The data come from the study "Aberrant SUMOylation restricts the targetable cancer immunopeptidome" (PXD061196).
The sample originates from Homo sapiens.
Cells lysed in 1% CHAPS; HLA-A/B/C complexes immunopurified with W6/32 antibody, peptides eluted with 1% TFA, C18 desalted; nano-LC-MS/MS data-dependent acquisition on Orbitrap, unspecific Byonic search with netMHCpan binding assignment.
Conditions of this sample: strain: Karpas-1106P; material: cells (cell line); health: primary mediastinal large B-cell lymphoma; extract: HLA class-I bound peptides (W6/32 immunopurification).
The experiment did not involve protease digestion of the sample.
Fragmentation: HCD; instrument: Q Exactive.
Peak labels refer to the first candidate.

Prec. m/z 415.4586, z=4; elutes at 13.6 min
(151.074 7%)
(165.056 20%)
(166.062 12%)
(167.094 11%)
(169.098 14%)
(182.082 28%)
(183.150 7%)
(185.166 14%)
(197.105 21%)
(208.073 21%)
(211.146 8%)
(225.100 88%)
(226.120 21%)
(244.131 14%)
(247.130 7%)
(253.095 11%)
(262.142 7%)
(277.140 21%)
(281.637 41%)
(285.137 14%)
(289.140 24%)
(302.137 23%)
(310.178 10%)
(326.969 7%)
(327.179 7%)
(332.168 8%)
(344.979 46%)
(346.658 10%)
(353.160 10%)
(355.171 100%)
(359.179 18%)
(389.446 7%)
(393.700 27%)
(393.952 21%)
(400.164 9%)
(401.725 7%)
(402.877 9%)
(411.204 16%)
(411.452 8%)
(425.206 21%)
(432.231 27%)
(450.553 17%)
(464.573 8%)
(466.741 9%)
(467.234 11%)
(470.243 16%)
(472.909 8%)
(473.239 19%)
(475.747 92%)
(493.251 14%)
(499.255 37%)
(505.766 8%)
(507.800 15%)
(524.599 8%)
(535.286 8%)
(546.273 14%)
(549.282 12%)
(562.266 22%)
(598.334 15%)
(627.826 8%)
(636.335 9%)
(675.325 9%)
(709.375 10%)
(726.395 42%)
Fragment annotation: y(1) +Y (182.082); y(2) +K (310.178); y(3) +D (425.206); y(4) +H (562.266); y(4)(2+) (281.637); y(5)(2+) +F (355.171); y(12)(3+) (524.599); y(12)(4+) (393.700); b(2) +SH (225.100); b(3) +Q (353.160); b(8)(2+) (475.747); b(9)(2+) +F (549.282); b(11)(2+) +HD (675.325); b(11)(3+) (450.553); b(12)(3+) +K (493.251); y(5)-NH3(2+) (346.658); b(8)-H2O(2+) (466.741); b(8)-NH3(2+) (467.234); a(2) (197.105); prec-NH3(4+) (411.204); int. DK (244.131); int. HD (253.095); int. FH (285.137); int. DFH (400.164); y(12)(4+) isotope (393.952); prec-NH3(4+) isotope (411.452)
Best candidate: SHQKRTPDFHDKY [high, 99%]
Mass error: +5.5 ppm | Share of listed intensity explained: 53% | Cleavages seen: 8 of 12 | Measured neutral mass: 1657.805 Da | Order not shown by the fragments: K4-D8